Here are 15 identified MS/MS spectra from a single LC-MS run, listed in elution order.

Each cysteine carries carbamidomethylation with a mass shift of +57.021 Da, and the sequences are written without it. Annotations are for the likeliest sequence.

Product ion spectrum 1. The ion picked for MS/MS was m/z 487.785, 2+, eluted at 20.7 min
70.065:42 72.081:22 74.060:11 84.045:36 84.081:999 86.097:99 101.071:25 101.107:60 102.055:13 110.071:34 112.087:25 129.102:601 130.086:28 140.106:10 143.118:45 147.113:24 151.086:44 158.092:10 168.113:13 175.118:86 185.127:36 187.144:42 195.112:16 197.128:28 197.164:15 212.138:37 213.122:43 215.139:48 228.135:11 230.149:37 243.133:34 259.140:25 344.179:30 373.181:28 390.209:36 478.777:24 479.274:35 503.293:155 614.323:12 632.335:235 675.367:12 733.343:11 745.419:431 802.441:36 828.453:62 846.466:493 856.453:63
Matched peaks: y(1) = 175.118, y(3) = 390.209, y(4) = 503.293, y(5) = 632.335, y(6) = 745.419, y(7) = 846.466, b(2) = 230.149, y(1)-17 = 158.092, y(2)-17 = 259.140, y(3)-17 = 373.181, y(5)-18 = 614.323, y(7)-18 = 828.453, b(2)-18 = 212.138, b(2)-17 = 213.122, a(1) = 101.107, prec-18(2+) = 478.777, prec-17(2+) = 479.274, TL-28 internal = 187.144, TL-18 internal = 197.128, TL internal = 215.139, IN internal = 228.135, LE internal = 243.133, TLE internal = 344.179, imm(T) = 74.060, imm(E-18) = 84.045, imm(K-17) = 84.081, imm(L/I) = 86.097, imm(E) = 102.055, imm(R-17) = 112.087
Possible peptides: {"KTLEINTR": "99%"}

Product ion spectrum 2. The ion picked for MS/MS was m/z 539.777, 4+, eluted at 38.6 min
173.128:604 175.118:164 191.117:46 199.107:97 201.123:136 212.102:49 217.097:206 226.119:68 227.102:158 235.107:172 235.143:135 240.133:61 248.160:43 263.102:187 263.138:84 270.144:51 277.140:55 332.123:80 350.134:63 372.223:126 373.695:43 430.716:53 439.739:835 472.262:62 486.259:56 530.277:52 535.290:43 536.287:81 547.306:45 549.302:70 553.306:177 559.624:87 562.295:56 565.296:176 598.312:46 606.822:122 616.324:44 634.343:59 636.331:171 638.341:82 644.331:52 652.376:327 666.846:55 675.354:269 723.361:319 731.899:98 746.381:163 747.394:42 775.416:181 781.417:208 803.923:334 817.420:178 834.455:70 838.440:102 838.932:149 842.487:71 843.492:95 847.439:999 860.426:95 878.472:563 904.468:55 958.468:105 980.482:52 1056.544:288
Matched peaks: y(1) = 175.118, y(5) = 549.302, y(6) = 636.331, y(7) = 723.361, y(8) = 860.426, y(8)(2+) = 430.716, y(10) = 1056.544, y(11)(2+) = 606.822, y(12)(2+) = 675.354, y(13)(2+) = 731.899, y(14)(2+) = 775.416, y(15)(2+) = 803.923, y(15)(3+) = 536.287, y(16)(2+) = 847.439, y(16)(3+) = 565.296, b(2) = 263.102, b(3) = 350.134, y(11)-17(2+) = 598.312, y(12)-17(2+) = 666.846, y(16)-18(2+) = 838.440, y(16)-17(2+) = 838.932, b(3)-18 = 332.123, a(2) = 235.107, SI-28 internal = 173.128, SI internal = 201.123
Possible peptides: {"FDSISGSIHRPVHSSSSVTR": "99%"}

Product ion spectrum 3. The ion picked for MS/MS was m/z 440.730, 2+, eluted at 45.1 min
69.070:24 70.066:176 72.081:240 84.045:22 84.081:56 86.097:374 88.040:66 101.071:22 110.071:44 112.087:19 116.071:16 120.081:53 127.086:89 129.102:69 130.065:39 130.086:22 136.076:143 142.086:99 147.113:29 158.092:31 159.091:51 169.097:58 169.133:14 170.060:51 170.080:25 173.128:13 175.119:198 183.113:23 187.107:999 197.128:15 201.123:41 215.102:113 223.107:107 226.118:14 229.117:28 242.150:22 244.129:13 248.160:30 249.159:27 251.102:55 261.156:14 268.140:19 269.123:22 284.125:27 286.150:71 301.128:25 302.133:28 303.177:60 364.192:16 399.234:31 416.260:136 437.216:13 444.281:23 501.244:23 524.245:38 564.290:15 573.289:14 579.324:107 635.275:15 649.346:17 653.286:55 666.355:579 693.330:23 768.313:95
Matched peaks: y(1) = 175.119, y(2) = 303.177, y(3) = 416.260, y(4) = 579.324, y(5) = 666.355, b(2) = 215.102, b(3) = 302.133, y(1)-17 = 158.092, y(2)-17 = 286.150, y(3)-17 = 399.234, b(3)-18 = 284.125, a(1) = 88.040, a(2) = 187.107, SY-28 internal = 223.107, IQ internal = 242.150, SY internal = 251.102, imm(V) = 72.081, imm(Q-17) = 84.045, imm(L/I) = 86.097, imm(Q) = 101.071, imm(R-17) = 112.087, imm(Y) = 136.076
Possible peptides: {"DVSYIQR": "95%"}

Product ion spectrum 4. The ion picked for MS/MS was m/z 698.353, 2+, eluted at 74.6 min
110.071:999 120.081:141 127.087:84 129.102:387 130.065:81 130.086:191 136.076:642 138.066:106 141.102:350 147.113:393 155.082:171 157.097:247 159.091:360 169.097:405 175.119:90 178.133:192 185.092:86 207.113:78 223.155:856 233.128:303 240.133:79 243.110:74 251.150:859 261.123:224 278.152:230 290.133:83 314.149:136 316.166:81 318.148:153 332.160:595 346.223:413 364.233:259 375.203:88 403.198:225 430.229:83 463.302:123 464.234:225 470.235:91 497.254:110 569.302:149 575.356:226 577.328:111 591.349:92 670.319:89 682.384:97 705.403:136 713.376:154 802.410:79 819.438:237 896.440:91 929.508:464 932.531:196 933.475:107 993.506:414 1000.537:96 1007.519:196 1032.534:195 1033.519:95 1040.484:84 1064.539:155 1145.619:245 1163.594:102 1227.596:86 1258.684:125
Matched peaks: y(1) = 147.113, y(5) = 591.349, y(9) = 1007.519, b(2) = 155.082, b(3) = 318.148, y(1)-18 = 129.102, y(1)-17 = 130.086, a(2) = 127.087, imm(Y) = 136.076
Possible peptides: {"GPYAPSMTPYAIK": "90%"}
Apparently also in the isolation window: HLIVNQNIWMK (2+, m/z 698.38): b(2) = 251.150, y(2) = 278.152, b(3) = 364.233, b(4) = 463.302, y(3) = 464.234, b(6) = 705.403, b(8) = 932.531, y(8) = 1032.534

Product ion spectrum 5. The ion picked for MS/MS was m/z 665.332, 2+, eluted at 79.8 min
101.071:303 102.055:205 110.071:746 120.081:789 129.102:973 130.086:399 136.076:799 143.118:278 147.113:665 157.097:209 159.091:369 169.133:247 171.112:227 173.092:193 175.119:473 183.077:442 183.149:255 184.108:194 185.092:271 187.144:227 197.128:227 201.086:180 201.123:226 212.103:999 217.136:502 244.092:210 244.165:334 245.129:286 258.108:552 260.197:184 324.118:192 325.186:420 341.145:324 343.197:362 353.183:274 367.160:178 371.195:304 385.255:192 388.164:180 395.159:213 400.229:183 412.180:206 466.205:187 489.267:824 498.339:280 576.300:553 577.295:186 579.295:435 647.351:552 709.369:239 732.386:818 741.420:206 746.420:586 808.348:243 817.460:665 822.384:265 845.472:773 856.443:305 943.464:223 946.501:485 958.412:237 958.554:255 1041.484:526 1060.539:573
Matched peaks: y(1) = 147.113, y(2) = 260.197, y(5) = 647.351, y(6) = 746.420, y(7) = 817.460, y(8) = 946.501, y(9) = 1060.539, y(10)(2+) = 579.295, y(1)-18 = 129.102, y(1)-17 = 130.086, imm(E) = 102.055
Possible peptides: {"GDPNEAVNCLLK": "90%"}

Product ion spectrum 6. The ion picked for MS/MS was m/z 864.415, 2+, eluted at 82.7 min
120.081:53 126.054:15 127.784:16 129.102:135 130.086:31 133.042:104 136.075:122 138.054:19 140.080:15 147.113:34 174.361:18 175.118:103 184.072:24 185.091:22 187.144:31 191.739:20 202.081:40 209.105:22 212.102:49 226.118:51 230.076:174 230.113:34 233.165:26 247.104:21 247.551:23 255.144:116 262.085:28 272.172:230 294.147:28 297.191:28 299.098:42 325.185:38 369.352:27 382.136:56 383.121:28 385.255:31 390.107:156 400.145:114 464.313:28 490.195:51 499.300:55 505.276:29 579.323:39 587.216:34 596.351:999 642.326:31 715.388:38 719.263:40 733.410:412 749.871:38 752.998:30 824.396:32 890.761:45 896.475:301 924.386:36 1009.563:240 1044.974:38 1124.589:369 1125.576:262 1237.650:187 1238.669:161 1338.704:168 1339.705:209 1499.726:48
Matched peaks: y(1) = 175.118, y(2) = 272.172, y(3) = 385.255, y(4) = 499.300, y(5) = 596.351, y(6) = 733.410, y(7) = 896.475, y(8) = 1009.563, y(8)(2+) = 505.276, y(9) = 1124.589, y(10) = 1237.650, y(11) = 1338.704, y(12)(2+) = 749.871, b(2) = 230.076, b(3) = 390.107, b(6) = 719.263, y(2)-17 = 255.144, y(5)-17 = 579.323, b(5)-17 = 587.216, a(2) = 202.081, PN internal = 212.102, CT internal = 262.085, PNI internal = 325.185, DCTL internal = 490.195, imm(C(cam)) = 133.042, imm(Y) = 136.075, y(11) 13C = 1339.705
Possible peptides: {"NDCTLDLYHPNIPR": "99%"}

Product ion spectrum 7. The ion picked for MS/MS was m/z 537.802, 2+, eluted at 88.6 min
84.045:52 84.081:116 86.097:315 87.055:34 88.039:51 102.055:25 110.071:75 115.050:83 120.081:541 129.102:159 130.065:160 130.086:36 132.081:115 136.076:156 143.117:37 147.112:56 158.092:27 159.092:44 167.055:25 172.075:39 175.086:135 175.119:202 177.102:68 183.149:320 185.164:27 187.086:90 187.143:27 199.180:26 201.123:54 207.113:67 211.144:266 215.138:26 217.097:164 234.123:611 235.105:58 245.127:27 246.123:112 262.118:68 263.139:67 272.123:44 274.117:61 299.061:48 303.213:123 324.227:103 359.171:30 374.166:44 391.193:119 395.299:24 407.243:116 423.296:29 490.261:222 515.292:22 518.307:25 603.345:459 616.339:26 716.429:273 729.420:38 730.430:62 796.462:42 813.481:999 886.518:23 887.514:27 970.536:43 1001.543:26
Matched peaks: y(1) = 175.119, y(3) = 391.193, y(4) = 490.261, y(5) = 603.345, y(6) = 716.429, y(7) = 813.481, y(7)(2+) = 407.243, b(2) = 262.118, b(3) = 359.171, y(1)-17 = 158.092, y(3)-17 = 374.166, y(7)-17 = 796.462, a(1) = 87.055, a(2) = 234.123, PL-28 internal = 183.149, PL internal = 211.144, FP internal = 245.127, PLL internal = 324.227, PLLV internal = 423.296, imm(E-18) = 84.045, imm(L/I) = 86.097, imm(E) = 102.055, imm(F) = 120.081
Possible peptides: {"NFPLLVSER": "99%"}

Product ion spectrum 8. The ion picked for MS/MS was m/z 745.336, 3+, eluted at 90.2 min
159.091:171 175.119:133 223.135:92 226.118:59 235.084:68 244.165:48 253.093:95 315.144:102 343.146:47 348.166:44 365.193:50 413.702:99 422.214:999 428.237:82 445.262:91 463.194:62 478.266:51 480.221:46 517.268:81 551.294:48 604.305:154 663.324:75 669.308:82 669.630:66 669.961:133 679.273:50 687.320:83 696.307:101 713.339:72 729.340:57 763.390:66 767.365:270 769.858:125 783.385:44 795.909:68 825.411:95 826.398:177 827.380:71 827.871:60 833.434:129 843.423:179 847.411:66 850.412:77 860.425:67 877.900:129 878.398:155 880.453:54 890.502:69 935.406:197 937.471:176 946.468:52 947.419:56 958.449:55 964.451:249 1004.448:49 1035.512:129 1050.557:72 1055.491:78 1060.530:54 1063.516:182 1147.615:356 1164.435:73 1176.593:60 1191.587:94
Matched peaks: y(1) = 175.119, y(3) = 445.262, y(3)(2+) = 223.135, y(6) = 843.423, y(6)(2+) = 422.214, y(7) = 958.449, y(12)(2+) = 769.858, y(13)(2+) = 827.380, y(14)(2+) = 877.900, y(15)(2+) = 935.406, y(16)(3+) = 669.630, b(3) = 365.193, b(4) = 480.221, y(3)-17 = 428.237, y(5)-17 = 729.340, y(6)-18 = 825.411, y(6)-17 = 826.398, y(6)-17(2+) = 413.702, y(11)-18(2+) = 687.320, b(3)-17 = 348.166, b(4)-17 = 463.194, b(6)-17 = 679.273, HD internal = 253.093, PWDNR internal = 669.308, imm(W) = 159.091, y(16)(3+) 13C = 669.961, y(14)(2+) 13C = 878.398
Possible peptides: {"LNHDTDFFTANDPWDNRR": "90%"}

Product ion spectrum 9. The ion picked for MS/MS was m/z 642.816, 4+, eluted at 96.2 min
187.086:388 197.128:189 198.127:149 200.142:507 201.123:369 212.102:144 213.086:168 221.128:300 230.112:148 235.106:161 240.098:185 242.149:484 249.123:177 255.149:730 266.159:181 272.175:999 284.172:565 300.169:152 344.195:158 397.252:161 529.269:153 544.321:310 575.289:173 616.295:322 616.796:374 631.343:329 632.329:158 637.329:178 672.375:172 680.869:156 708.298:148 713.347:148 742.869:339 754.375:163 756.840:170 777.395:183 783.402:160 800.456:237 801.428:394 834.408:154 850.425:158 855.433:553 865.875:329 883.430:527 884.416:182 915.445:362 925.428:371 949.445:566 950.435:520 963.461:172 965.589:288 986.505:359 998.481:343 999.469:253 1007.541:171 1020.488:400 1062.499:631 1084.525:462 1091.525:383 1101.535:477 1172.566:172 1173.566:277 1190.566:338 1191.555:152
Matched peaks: y(2) = 284.172, y(3) = 397.252, y(4) = 544.321, y(5) = 672.375, y(6) = 801.428, y(8) = 986.505, y(9) = 1101.535, y(10) = 1172.566, b(2) = 300.169, y(2)-18 = 266.159, y(6)-18 = 783.402, y(9)-17 = 1084.525, b(12)-17(2+) = 616.295, a(2) = 272.175, b(12)-17(2+) 13C = 616.796, y(10) 13C = 1173.566
Possible peptides: {"WLLQGHGQAAADFADGQEQFIHK as its M+1 isotope": "90%"}

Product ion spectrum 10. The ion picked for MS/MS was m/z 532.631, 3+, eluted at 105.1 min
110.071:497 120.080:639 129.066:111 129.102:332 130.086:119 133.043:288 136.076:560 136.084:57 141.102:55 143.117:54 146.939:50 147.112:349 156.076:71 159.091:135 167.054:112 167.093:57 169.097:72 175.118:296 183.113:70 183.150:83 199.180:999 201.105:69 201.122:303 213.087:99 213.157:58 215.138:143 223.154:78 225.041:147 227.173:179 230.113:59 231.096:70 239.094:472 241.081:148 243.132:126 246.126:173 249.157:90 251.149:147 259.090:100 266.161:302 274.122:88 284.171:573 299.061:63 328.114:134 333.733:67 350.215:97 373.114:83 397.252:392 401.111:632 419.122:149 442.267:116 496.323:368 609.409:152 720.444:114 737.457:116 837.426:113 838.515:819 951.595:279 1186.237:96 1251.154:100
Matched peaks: y(1) = 147.112, y(2) = 284.171, y(3) = 397.252, y(4) = 496.323, y(5) = 609.409, y(6) = 737.457, y(7) = 838.515, y(8) = 951.595, b(2) = 227.173, y(1)-18 = 129.102, y(1)-17 = 130.086, y(2)-18 = 266.161, y(6)-17 = 720.444, a(2) = 199.180, IV internal = 213.157, IT internal = 215.138, LH-28 internal = 223.154, TQ internal = 230.113, EE-28 internal = 231.096, EE-18 internal = 241.081, IE internal = 243.132, CI-28 internal = 246.126, LH internal = 251.149, EE internal = 259.090, CI internal = 274.122, VLH internal = 350.215, EEC-18 internal = 401.111, EEC internal = 419.122, TQIV internal = 442.267, imm(H) = 110.071, imm(C(cam)) = 133.043
Possible peptides: {"LIEECITQIVLHK": "99%"}

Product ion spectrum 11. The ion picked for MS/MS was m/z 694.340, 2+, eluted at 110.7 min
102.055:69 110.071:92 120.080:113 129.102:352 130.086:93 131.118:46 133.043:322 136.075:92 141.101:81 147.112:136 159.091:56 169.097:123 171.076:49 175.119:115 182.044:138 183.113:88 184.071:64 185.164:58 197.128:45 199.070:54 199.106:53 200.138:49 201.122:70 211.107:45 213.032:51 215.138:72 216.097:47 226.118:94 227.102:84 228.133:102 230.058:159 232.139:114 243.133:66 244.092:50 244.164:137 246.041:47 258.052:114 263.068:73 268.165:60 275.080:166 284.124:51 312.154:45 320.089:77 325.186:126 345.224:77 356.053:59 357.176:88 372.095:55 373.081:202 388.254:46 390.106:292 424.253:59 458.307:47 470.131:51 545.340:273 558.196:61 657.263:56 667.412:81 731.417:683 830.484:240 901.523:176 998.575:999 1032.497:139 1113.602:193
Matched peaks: y(1) = 175.119, y(2) = 232.139, y(3) = 345.224, y(4) = 458.307, y(5) = 545.340, y(6) = 731.417, y(7) = 830.484, y(8) = 901.523, y(9) = 998.575, y(10) = 1113.602, b(2) = 275.080, b(3) = 390.106, b(5) = 558.196, b(6) = 657.263, b(2)-17 = 258.052, b(3)-18 = 372.095, b(3)-17 = 373.081, b(4)-17 = 470.131, a(1) = 133.043, PA-28 internal = 141.101, PA internal = 169.097, SL-18 internal = 183.113, SL internal = 201.122, PAV internal = 268.165, DPA internal = 284.124, imm(W) = 159.091
Possible peptides: {"CNDPAVWSLLGR": "90%"}

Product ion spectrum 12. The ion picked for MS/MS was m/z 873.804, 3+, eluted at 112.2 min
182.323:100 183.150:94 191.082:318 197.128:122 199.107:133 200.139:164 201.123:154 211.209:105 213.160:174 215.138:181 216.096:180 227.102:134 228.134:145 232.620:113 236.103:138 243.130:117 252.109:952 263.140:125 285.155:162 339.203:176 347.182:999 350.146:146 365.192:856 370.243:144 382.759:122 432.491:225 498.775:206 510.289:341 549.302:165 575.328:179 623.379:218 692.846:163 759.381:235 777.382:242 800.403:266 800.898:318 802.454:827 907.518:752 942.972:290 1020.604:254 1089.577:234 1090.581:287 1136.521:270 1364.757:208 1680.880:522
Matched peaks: y(4) = 510.289, y(5) = 623.379, y(8) = 907.518, y(9) = 1020.604, y(12) = 1364.757, y(16) = 1680.880, b(2) = 252.109, b(3) = 365.192, b(7) = 802.454, b(9)(2+) = 498.775, b(13)(2+) = 692.846, b(15)(2+) = 800.403, b(3)-18 = 347.182, PV internal = 197.128, NL-28 internal = 200.139, LS internal = 201.123, VL internal = 213.160, SQ internal = 216.096, NL internal = 228.134, LGN internal = 285.155, PVLQH internal = 575.328, b(15)(2+) 13C = 800.898
Possible peptides: {"HNLPVLQHGSATESQLGNILSYLK": "90%"}

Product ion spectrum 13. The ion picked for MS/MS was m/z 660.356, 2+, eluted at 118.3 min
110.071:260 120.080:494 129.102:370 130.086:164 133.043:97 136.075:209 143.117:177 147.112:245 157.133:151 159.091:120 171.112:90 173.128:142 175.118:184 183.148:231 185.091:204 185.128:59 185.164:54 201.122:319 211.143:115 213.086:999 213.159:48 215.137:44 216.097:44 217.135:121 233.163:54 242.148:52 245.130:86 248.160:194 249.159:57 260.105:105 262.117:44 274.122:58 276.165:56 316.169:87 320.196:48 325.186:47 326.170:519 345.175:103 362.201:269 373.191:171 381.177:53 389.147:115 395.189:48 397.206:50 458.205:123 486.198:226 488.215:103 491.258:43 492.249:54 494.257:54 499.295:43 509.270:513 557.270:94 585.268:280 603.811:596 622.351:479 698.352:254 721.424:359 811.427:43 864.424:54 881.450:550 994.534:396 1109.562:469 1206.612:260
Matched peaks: y(1) = 147.112, y(2) = 248.160, y(3) = 362.201, y(4) = 509.270, y(5) = 622.351, y(6) = 721.424, y(7) = 881.450, y(8) = 994.534, y(9) = 1109.562, y(10) = 1206.612, y(10)(2+) = 603.811, b(2) = 211.143, b(3) = 326.170, b(6) = 698.352, y(1)-18 = 129.102, y(1)-17 = 130.086, y(3)-17 = 345.175, y(4)-18 = 491.258, y(4)-17 = 492.249, y(7)-17 = 864.424, a(2) = 183.148, PD-28 internal = 185.091, VI-28 internal = 185.164, PD internal = 213.086, VI internal = 213.159, NT internal = 216.097, CV internal = 260.105, FN internal = 262.117, LC internal = 274.122, LCV internal = 373.191, DLC internal = 389.147, PDLC internal = 486.198, DLCV internal = 488.215, PDLCV internal = 585.268, imm(F) = 120.080, imm(C(cam)) = 133.043
Possible peptides: {"IPDLCVIFNTK": "99%"}

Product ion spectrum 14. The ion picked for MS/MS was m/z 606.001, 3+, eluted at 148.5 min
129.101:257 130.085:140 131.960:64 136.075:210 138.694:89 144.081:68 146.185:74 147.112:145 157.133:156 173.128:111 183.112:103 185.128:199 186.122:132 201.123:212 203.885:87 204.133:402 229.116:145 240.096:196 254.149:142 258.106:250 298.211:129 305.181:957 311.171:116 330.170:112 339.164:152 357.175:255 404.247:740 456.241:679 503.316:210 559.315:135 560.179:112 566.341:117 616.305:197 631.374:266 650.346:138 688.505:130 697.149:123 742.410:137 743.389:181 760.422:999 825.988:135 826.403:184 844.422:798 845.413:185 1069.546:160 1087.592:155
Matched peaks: y(1) = 147.112, y(2) = 204.133, y(3) = 305.181, y(4) = 404.247, y(5) = 503.316, y(6) = 631.374, y(7) = 760.422, y(10) = 1087.592, b(2) = 185.128, b(3) = 298.211, b(6) = 616.305, b(8) = 844.422, y(1)-18 = 129.101, y(1)-17 = 130.085, y(2)-18 = 186.122, y(7)-18 = 742.410, y(7)-17 = 743.389, b(8)-18 = 826.403, a(2) = 157.133, VT-28 internal = 173.128, VT-18 internal = 183.112, VT internal = 201.123, ID internal = 229.116, EQ-18 internal = 240.096, EQ internal = 258.106, VEQ-18 internal = 339.164, VEQ internal = 357.175, VEQV internal = 456.241
Possible peptides: {"LALGCTIDLVEQVVTGK": "99%"}

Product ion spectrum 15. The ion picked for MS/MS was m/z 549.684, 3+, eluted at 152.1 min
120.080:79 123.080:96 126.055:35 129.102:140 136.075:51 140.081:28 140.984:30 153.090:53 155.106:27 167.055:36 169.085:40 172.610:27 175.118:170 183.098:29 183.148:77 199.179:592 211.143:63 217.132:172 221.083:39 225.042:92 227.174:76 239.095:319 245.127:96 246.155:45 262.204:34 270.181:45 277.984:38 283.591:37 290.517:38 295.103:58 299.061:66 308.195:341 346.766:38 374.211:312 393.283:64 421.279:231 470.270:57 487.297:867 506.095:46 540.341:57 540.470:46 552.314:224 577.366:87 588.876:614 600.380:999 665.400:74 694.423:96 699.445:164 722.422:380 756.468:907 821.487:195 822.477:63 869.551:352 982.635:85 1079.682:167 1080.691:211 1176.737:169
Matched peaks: y(1) = 175.118, y(2) = 246.155, y(3) = 374.211, y(4) = 487.297, y(5) = 600.380, y(6) = 699.445, y(7) = 756.468, y(8) = 869.551, y(9) = 982.635, y(10) = 1079.682, y(10)(2+) = 540.341, y(11) = 1176.737, y(11)(2+) = 588.876, b(2) = 227.174, b(6) = 665.400, y(4)-17 = 470.270, a(2) = 199.179, IP-28 internal = 183.148, IP internal = 211.143, PF-28 internal = 217.132, PF internal = 245.127, LGV internal = 270.181, PPL internal = 308.195, PPLL internal = 421.279, PFPPL internal = 552.314, PPLLGV internal = 577.366, imm(F) = 120.080, y(10) 13C = 1080.691
Possible peptides: {"LIPFPPLLGVILQAR": "99%"}

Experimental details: Sample: Mytilus edulis. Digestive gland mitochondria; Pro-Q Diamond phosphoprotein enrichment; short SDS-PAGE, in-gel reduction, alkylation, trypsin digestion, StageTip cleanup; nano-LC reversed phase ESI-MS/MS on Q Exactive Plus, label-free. Digestion was done with trypsin.